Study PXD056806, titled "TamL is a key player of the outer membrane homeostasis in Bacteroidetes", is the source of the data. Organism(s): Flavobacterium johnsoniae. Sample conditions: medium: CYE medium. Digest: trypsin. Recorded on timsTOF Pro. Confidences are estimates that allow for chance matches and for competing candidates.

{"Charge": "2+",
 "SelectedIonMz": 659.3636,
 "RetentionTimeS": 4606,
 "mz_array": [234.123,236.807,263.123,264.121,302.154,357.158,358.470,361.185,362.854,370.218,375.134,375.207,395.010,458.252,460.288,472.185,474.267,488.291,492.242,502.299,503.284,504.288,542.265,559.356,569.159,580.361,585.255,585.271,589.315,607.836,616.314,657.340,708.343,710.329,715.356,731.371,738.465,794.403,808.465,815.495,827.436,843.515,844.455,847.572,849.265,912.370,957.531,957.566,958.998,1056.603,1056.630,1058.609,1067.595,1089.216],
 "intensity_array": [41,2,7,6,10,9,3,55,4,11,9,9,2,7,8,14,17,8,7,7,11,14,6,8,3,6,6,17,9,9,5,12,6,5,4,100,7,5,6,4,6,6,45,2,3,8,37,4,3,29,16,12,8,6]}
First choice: NFVLLPMQDLK - 0.99
Chemical formula: C61H100N14O16S
Monoisotopic mass: 1316.7162 Da
Precursor mass error: -2.7 ppm
Backbone bonds with an ion: 5 of 10
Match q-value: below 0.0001
From protein: 2-amino-4-hydroxy-6-hydroxymethyldihydropteridine pyrophosphokinase (SAMN05444388_101193, A0A1M5FZY9)
Organism: Flavobacterium johnsoniae
Measured neutral mass: 1316.713 Da
Stretches of unproven order: N1-F2, P6-M7, Q8-K11
Peak identities: [(503.284, "y4"), (731.371, "y6"), (844.455, "y7"), (957.531, "y8"), (1056.603, "y9"), (361.185, "b3"), (474.267, "b4"), (616.314, "y5-H2O"), (827.436, "y7-NH3"), (234.123, "a2"), (357.158, "PMQ internal"), (375.134, "MQD internal"), (472.185, "PMQD internal"), (585.271, "PMQDL internal")]